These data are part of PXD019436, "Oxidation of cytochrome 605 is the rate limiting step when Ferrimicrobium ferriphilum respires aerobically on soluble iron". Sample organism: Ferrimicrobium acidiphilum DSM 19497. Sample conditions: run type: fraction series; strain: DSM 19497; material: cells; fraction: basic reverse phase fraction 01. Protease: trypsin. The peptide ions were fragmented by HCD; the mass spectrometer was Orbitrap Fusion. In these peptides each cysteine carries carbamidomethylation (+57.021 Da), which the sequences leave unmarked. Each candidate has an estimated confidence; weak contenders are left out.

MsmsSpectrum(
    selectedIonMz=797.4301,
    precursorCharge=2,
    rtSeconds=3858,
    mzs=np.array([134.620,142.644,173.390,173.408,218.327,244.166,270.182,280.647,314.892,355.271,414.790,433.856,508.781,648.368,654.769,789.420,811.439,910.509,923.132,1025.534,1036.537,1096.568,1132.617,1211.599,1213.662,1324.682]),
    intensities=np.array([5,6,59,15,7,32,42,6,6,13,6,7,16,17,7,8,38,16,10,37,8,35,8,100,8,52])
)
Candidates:
  VGILDADVYGFSIPK	99%
Formula: C75H116N16O22; Intensity explained: 65%; Bonds covered: 8 of 14; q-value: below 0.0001; Order not fixed by the main ion series: V1-I3, G10-I13, P14-K15
Matched peaks:
m/z 244.166: y2
m/z 270.182: b3
m/z 648.368: y6
m/z 811.439: y7
m/z 910.509: y8
m/z 1025.534: y9
m/z 1096.568: y10
m/z 1211.599: y11
m/z 1324.682: y12